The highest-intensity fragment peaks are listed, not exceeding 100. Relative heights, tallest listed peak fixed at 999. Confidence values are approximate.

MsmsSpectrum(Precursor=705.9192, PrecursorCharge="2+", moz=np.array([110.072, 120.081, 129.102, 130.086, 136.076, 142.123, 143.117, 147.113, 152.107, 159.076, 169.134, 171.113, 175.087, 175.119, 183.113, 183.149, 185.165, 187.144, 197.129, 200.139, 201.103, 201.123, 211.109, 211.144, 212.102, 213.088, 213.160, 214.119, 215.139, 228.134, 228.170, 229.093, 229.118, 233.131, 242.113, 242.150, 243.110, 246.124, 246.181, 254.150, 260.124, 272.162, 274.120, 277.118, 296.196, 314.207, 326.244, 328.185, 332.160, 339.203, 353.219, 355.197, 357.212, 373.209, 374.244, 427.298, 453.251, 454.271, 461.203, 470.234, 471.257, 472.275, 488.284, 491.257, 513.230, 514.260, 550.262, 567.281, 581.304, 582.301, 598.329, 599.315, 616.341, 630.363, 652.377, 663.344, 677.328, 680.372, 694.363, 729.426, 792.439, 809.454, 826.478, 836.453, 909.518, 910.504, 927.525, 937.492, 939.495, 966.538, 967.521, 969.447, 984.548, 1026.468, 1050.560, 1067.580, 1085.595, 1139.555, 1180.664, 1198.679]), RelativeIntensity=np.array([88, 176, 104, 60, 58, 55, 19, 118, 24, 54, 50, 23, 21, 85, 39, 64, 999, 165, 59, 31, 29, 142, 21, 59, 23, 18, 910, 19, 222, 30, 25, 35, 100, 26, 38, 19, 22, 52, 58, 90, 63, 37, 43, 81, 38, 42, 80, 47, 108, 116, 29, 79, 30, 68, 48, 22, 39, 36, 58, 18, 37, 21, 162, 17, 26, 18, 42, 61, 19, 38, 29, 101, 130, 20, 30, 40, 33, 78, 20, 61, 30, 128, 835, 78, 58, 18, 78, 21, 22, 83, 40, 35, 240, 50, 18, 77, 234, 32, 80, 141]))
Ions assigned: 147.113 [y1] | 374.244 [y3] | 488.284 [y4] | 616.341 [y5] | 729.426 [y6] | 826.478 [y7] | 927.525 [y8] | 984.548 [y9] | 1085.595 [y10] | 1198.679 [y11] | 213.160 [b2] | 326.244 [b3] | 129.102 [y1-18] | 130.086 [y1-17] | 357.212 [y3-17] | 471.257 [y4-17] | 599.315 [y5-17] | 809.454 [y7-17] | 909.518 [y8-18] | 910.504 [y8-17] | 966.538 [y9-18] | 967.521 [y9-17] | 1067.580 [y10-18] | 1180.664 [y11-18] | 185.165 [a2] | 159.076 [internal-TG] | 183.149 [internal-PL-28] | 187.144 [internal-LT-28] | 197.129 [internal-LT-18] | 200.139 [internal-NL-28] | 211.144 [internal-PL] | 215.139 [internal-LT] | 228.134 [internal-NL] | 229.093 [internal-NN] | 242.113 [internal-TGT-18] | 242.150 [internal-LQ] | 243.110 [internal-QN] | 254.150 [internal-LTG-18] | 260.124 [internal-TGT] | 272.162 [internal-LTG] | 296.196 [internal-VLT-18] | 314.207 [internal-VLT] | 339.203 [internal-PLQ] | 373.209 [internal-LTGT] | 470.234 [internal-LQNN] | 680.372 [internal-PLQNNL]
Proposed sequence: IVLTGTPLQNNLK [very strong]
Chemical formula: C63H111N17O19
Error: -0.3 ppm
Bonds covered: 10 of 12
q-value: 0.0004
Order taken from the database: I1-V2, N11-L12

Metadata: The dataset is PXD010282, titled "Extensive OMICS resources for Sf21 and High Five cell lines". Organisms in this study: Spodoptera frugiperda and Trichoplusia ni. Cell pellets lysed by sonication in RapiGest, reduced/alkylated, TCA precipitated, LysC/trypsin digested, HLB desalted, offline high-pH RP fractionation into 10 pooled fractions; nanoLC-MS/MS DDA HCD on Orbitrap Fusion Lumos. Recorded for this sample: strain: Sf21; material: cells; extract: tryptic peptides, high pH reversed-phase prefractionated; method: MaxQuant Andromeda peak list, HCD FTMS. enzyme=trypsin. Fragments with a clear isotope pattern were recalculated as singly charged ions.